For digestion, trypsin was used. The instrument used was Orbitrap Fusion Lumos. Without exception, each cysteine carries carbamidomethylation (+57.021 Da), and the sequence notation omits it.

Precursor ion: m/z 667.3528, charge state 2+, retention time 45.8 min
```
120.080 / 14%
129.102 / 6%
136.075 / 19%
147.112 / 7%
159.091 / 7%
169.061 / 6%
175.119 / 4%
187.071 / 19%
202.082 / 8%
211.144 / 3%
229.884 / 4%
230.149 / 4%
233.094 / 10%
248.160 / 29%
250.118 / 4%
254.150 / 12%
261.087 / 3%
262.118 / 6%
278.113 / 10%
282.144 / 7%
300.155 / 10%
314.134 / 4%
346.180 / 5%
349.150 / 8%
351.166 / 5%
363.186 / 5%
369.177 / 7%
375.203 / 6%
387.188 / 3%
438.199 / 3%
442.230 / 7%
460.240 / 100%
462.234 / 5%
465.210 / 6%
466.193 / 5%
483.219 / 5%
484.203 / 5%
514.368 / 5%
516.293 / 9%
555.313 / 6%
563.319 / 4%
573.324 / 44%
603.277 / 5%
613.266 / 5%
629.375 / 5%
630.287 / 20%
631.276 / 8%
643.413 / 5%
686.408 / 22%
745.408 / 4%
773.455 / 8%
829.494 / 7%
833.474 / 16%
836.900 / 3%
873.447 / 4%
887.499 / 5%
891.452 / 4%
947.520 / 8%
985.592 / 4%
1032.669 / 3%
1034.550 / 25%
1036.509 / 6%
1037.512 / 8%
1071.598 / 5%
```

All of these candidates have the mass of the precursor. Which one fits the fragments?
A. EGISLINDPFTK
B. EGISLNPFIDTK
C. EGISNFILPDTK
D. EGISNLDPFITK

Chosen: C (EGISNFILPDTK). Counting the matched b and y ions gives 7 for A, 8 for B, 12 for C and 8 for D.

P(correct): 0.99
Ions assigned: 460.240 y4; 573.324 y5; 248.160 y2; 1034.550 y9; 686.408 y6; 630.287 b6-18; 187.071 b2; 833.474 y7; 120.080 immonium F; 300.155 b3; 202.082 int(SN); 947.520 y8; 631.276 b6-17; 349.150 int(SNF); 282.144 b3-18; 442.230 y4-18; 369.177 b4-18; 147.112 y1; 129.102 y1-18; 555.313 y5-18; 169.061 b2-18; 375.203 int(NFI); 484.203 b5-17; 483.219 b5-18; 462.234 int(ISNF); 363.186 y3; 314.134 int(PDT); 230.149 y2-18; 211.144 int(LP); 387.188 b4
Looks chimeric with: FNNQWEIIIR, charge 2, m/z 666.85; its peaks: 175.119 y1; 262.118 b2; 514.368 y4; 643.413 y5; 829.494 y6; 1071.598 y8